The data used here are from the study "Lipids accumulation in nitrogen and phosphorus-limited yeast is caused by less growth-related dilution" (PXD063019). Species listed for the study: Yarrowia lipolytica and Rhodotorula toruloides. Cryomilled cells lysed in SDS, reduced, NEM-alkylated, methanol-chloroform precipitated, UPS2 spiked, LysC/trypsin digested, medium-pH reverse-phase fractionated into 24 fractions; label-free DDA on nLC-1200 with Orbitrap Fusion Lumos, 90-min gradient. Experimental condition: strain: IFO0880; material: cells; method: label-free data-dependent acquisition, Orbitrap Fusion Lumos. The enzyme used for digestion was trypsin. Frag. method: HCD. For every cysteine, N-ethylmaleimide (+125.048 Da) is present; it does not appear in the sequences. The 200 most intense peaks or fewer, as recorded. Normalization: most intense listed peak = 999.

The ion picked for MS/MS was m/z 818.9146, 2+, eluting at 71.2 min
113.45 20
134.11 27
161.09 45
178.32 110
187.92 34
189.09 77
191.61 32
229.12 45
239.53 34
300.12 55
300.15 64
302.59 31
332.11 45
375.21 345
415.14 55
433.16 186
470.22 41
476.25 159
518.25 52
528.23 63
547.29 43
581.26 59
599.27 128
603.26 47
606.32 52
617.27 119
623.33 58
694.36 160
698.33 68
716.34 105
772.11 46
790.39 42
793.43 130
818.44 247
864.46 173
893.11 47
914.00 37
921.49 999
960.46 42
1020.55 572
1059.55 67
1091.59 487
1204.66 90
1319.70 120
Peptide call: TSEDLAVGAVAFTPMK
Match probability: 99%
Lower-ranked matches: none
Modified residues: none | Chemical formula: C72H117N17O24S | Monoisotopic mass: 1635.8178 Da | Precursor mass error: -1.9 ppm | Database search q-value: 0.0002 | Protein: BY PROTMAP: gi|472585471|gb|EMS23025.1| acetyltransferase GNAT family [Rhodosporidium toruloides NP11] gi|647399415|emb|CDR44166.1| RHTO0S09e00760g1_1 [Rhodosporidium toruloides] (FGENESH: predicted gene_11.304, A0A0K3CMN7) | Species: Rhodotorula toruloides | Order not fixed by the main ion series: T1-S2, P14-K16
Explained peaks: 921.49 = y9, 1020.55 = y10, 1091.59 = y11, 375.21 = y3, 433.16 = b4, 864.46 = y8, 694.36 = y6, 476.25 = y4, 793.43 = y7, 599.27 = b6-H2O, 1319.70 = y13, 617.27 = b6, 716.34 = b7, 1204.66 = y12, 189.09 = b2, 698.33 = b7-H2O, 300.15 = int(DLA), 528.23 = b5-H2O, 623.33 = y5, 300.12 = b3-H2O, 415.14 = b4-H2O, 161.09 = a2, 332.11 = int(SED), 229.12 = int(DL)